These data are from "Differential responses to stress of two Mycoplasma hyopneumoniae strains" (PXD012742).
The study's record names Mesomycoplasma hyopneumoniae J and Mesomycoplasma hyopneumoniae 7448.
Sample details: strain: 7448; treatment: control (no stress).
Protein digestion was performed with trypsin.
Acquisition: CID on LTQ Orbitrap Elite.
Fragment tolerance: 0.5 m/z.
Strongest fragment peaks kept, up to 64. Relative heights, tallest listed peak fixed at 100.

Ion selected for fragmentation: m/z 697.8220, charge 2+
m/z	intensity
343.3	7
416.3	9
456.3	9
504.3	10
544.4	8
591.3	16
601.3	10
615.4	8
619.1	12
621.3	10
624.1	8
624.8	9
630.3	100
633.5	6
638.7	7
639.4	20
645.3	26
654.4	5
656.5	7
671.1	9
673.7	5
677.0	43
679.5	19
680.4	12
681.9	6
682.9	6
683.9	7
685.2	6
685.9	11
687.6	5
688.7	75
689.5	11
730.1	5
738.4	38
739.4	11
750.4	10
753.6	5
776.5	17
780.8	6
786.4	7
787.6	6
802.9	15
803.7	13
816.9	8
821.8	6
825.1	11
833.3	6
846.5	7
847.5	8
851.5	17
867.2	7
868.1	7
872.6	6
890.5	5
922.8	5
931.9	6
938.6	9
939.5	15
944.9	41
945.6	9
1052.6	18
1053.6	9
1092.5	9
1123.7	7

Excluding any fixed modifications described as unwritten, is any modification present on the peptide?
Yes: cyclisation to pyroglutamate on the N-terminus.

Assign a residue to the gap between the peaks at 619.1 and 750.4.
The two peaks differ by 131.3; this matches methionine (M), residue mass 131.0.

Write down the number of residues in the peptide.
Number of residues: 11.

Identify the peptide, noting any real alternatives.
(-17.03)-QQDTYMTQLQR
Confidence: very strong

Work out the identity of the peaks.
[(416.3, "y3"), (456.3, "b4"), (544.4, "y4"), (601.3, "b5-H2O"), (619.1, "b5"), (645.3, "y5"), (688.7, "precursor-H2O++"), (750.4, "b6"), (776.5, "y6"), (833.3, "b7-H2O"), (851.5, "b7"), (939.5, "y7"), (1092.5, "b9")]

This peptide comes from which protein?
Pyruvate dehydrogenase E1 component subunit alpha (pdhA, Q4AAL8, Mesomycoplasma hyopneumoniae), residues 63 to 73.

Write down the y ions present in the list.
y3, y4, y5, y6 and y7.

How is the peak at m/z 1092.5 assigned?
m/z 1092.5 is identified as b9, representing the first 9 residues (QQDTYMTQL), charge 1+.